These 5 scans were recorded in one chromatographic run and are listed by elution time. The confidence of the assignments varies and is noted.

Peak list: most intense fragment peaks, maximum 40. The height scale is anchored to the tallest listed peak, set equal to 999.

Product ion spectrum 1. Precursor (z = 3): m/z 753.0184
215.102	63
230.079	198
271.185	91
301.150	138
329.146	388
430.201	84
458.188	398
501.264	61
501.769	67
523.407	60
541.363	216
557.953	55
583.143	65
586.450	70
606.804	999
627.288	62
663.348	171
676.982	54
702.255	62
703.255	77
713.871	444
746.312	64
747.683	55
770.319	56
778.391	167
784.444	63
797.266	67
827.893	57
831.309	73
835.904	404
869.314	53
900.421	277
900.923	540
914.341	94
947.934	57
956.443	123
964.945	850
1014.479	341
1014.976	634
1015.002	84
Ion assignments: [(541.363, "y4"), (271.185, "y4²⁺"), (784.444, "y6"), (606.804, "y10²⁺"), (663.348, "y11²⁺"), (713.871, "y12²⁺"), (778.391, "y13²⁺"), (835.904, "y14²⁺"), (900.421, "y15²⁺"), (964.945, "y16²⁺"), (1014.479, "y17²⁺"), (230.079, "b2"), (329.146, "b3"), (458.188, "b4"), (702.255, "b6"), (831.309, "b7"), (956.443, "y16-NH3²⁺"), (914.341, "b8-H2O"), (301.150, "a3"), (215.102, "DV internal"), (900.923, "y15²⁺ M+1"), (1014.976, "y17²⁺ M+1")]
Ranking:
- [+57.0215]-GDVEEDETIPDSEQDIRPR (0.75)

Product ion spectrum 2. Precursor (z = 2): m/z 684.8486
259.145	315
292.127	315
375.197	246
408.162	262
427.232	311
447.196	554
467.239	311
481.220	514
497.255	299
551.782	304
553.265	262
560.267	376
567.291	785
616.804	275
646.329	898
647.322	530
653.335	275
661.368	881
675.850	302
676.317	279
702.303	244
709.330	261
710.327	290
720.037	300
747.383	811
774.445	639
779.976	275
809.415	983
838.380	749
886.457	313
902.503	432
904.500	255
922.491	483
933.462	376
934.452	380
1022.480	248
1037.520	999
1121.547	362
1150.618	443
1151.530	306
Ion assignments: no assignments
Ranking: not identified

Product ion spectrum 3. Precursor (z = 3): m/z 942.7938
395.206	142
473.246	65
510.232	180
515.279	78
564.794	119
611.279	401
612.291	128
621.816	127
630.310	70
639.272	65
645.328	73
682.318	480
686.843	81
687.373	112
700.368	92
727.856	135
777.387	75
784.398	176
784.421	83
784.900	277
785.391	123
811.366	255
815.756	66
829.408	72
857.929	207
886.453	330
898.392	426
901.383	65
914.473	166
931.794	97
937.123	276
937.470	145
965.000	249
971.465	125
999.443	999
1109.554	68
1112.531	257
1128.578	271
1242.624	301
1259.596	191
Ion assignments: [(395.206, "y3"), (510.232, "y4"), (611.279, "y5"), (682.318, "y6"), (811.366, "y7"), (898.392, "y8"), (999.443, "y9"), (1112.531, "y10"), (1259.596, "y11"), (686.843, "y12²⁺"), (515.279, "b4"), (886.453, "b7"), (1128.578, "b9"), (564.794, "b9²⁺"), (1242.624, "b10"), (621.816, "b10²⁺"), (727.856, "b12²⁺"), (784.398, "b13²⁺"), (857.929, "b14²⁺"), (914.473, "b15²⁺"), (965.000, "b16²⁺"), (937.123, "parent-NH3³⁺"), (687.373, "PDLFLT internal"), (784.900, "b13²⁺ M+1")]
Ranking:
- [+57.0215]-KLSEEEILENPDLFLTSEATDYGR (0.30)
- KLSE[+57.0215]EEILENPDLFLTSEATDYGR (0.15)

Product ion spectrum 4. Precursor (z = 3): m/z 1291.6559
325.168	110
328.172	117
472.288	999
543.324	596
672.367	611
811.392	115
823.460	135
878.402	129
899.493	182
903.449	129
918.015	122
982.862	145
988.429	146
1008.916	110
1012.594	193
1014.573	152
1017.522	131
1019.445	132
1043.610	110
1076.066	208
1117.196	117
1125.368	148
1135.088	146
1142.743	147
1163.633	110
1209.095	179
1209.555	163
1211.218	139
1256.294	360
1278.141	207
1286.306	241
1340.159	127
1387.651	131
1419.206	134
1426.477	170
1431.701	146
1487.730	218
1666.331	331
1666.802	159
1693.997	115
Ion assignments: no assignments
Ranking: no confident match

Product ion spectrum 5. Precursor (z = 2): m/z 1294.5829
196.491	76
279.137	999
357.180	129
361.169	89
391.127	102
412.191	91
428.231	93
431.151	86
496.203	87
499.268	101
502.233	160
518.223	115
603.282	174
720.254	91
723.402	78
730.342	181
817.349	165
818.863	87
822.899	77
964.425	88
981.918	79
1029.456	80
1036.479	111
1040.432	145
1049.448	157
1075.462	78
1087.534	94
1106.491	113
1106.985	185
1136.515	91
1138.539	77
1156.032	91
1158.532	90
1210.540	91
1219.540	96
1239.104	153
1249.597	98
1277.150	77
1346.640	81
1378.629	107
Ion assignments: [(279.137, "y2"), (1210.540, "y10"), (357.180, "b3"), (817.349, "b8"), (964.425, "b9"), (1136.515, "b11"), (1249.597, "b12"), (1378.629, "b13")]
Ranking:
- VQEAAC[+57.0215]SAFATLEEEAC[+57.0215]TELVPY (0.90)

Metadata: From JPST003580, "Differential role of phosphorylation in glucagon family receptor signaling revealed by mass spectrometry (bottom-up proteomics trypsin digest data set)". Taxonomy: Homo sapiens. The sample: strain: FreeStyle 293-F; material: cells; treatment: vehicle (DMSO); time: 10 min. The sample was digested using trypsin.